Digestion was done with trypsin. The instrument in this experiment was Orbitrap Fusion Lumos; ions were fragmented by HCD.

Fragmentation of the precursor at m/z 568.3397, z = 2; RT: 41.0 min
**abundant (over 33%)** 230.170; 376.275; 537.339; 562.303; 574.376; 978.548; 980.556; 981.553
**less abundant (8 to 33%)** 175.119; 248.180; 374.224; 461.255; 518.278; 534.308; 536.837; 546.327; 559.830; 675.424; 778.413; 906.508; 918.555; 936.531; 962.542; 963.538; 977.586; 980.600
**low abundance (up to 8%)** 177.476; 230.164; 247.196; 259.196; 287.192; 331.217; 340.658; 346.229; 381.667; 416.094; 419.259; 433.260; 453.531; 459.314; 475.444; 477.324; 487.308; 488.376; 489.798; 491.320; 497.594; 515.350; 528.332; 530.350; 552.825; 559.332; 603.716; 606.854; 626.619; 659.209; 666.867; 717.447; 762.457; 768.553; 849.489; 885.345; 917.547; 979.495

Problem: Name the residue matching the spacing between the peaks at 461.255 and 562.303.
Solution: The residue matching the gap of 101.048 is threonine (T), residue mass 101.048.

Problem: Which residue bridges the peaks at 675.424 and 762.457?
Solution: The match is serine (S): gap 87.033, residue mass 87.032.

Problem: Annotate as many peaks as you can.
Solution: 230.170 -> cleaved tag, 574.376 -> y3, 376.275 -> y1, 562.303 -> b4, 534.308 -> a4, 461.255 -> b3, 559.830 -> precursor-NH3++, 374.224 -> b2, 675.424 -> y4, 459.314 -> y2-H2O, 559.332 -> precursor-H2O++, 762.457 -> y5, 849.489 -> y6, 346.229 -> a2, 477.324 -> y2, 433.260 -> a3, 287.192 -> b1, 259.196 -> a1

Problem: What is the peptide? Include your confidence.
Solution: [TMT6plex]-GSSTPTK[TMT6plex] - high

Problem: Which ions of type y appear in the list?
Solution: y1, y2, y3, y4, y5 and y6.